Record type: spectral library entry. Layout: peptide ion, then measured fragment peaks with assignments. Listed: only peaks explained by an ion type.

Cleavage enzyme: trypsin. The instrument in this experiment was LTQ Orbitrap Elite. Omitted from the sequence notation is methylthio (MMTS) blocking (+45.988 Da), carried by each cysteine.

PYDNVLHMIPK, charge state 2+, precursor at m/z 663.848
110.072 / 2 "immonium H"
129.102 / 7 "y1-H2O"
136.076 / 5 "immonium Y"
147.111 / 8 "y1"
226.155 / 14 "y2-H2O"
233.128 / 29 "a2"
244.165 / 100 "y2"
261.123 / 9 "b2"
269.107 / 2 "internal-HM"
357.249 / 7 "y3"
376.149 / 11 "b3"
382.190 / 9 "internal-LHM"
420.207 / 7 "b7++"
485.726 / 6 "b8++"
490.193 / 7 "b4"
495.274 / 4 "internal-LHMI"
561.265 / 5 "a5"
589.261 / 9 "b5"
615.320 / 3 "y10++"
625.348 / 7 "y5"
702.344 / 6 "b6"
738.432 / 10 "y6"
811.411 / 3 "a7"
837.502 / 3 "y7"
839.403 / 13 "b7"
951.544 / 5 "y8"
970.444 / 27 "b8"
1055.535 / 4 "a9"
1066.571 / 17 "y9"
1083.528 / 32 "b9"
1229.634 / 12 "y10"
Posterior probability: 0.99

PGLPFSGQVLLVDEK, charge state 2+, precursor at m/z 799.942
129.101 / 10 "y1-H2O"
147.112 / 8 "y1"
155.081 / 45 "b2"
217.132 / 9 "internal-PF-CO"
240.168 / 10 "a3"
245.127 / 10 "internal-PF"
258.145 / 7 "y2-H2O"
268.165 / 44 "b3"
276.154 / 16 "y2"
365.217 / 7 "b4"
391.180 / 17 "y3"
490.249 / 12 "y4"
603.335 / 13 "y5"
616.307 / 6 "internal-PFSGQV"
657.356 / 8 "y12-H2O++"
666.364 / 90 "y12++"
716.421 / 13 "y6"
722.908 / 15 "y13++"
815.486 / 8 "y7"
883.473 / 8 "b9"
996.548 / 11 "b10"
1000.569 / 17 "y9"
1087.600 / 31 "y10"
1109.649 / 9 "b11"
1208.711 / 7 "b12"
1234.669 / 18 "y11"
1323.741 / 8 "b13"
1331.722 / 100 "y12"
1501.832 / 6 "y14"
Posterior probability: 0.99